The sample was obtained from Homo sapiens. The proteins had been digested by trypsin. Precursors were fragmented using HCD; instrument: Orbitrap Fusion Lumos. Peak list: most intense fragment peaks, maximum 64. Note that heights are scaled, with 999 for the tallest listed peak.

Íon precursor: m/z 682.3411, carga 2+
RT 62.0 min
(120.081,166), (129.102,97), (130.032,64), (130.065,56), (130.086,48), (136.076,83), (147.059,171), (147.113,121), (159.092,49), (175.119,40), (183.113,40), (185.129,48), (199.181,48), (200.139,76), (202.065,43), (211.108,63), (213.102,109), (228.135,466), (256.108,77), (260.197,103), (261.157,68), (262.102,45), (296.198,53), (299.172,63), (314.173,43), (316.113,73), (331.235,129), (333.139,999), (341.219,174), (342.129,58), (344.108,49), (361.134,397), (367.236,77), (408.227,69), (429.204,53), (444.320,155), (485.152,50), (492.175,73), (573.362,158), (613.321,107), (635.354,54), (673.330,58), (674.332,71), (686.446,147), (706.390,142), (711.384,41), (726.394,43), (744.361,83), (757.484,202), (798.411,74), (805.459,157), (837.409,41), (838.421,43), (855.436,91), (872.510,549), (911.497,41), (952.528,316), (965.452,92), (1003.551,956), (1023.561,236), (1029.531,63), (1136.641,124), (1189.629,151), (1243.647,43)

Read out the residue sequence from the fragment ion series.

The neutral mass is 1362.668 Da for the 2+ precursor at m/z 682.3411.

y ions read from the C-terminal end; the starting point is water plus a proton (19.018):
y1 147.113: +128.095 = K
y2 260.197: +113.084 = L/I
y3 331.235: +71.038 = A
y4 444.320: +113.085 = L/I
y5 573.362: +129.042 = E
y6 686.446: +113.084 = L/I
y7 757.484: +71.038 = A
y8 872.510: +115.026 = D
y9 1003.551: +131.041 = M
y10 1189.629: +186.078 = W
MH+ exceeds the last y ion by 174.05, corresponding to a mass that would fit S + S

b series (read from the N-terminus; start 1.007, a proton):
b? 361.134: +360.127 = an unread stretch
b? 492.175: +131.041 = M

The steps fix <gap 174.05>WMDALELALK, where a mass stands for residues that they leave open. L stands for leucine or isoleucine, which have the same mass.

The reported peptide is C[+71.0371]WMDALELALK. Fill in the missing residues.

Gap 174.05 -> C[+71.0371] (174.046)
Whole peptide: calculated 1362.668 Da, measured 1362.668.

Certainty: high, 90%
Interpreted peaks: {"y1-H2O+": 129.102, "y1-NH3+": 130.086, "a1+": 147.059, "y1+": 147.113, "W immonium": 159.092, "internal AL": 185.129, "y2+": 260.197, "internal ALE": 314.173, "y3+": 331.235, "a2+": 333.139, "b2+": 361.134, "y4+": 444.320, "b3+": 492.175, "y5+": 573.362, "y6+": 686.446, "y7+": 757.484, "y8+": 872.510, "y9+": 1003.551, "y10+": 1189.629}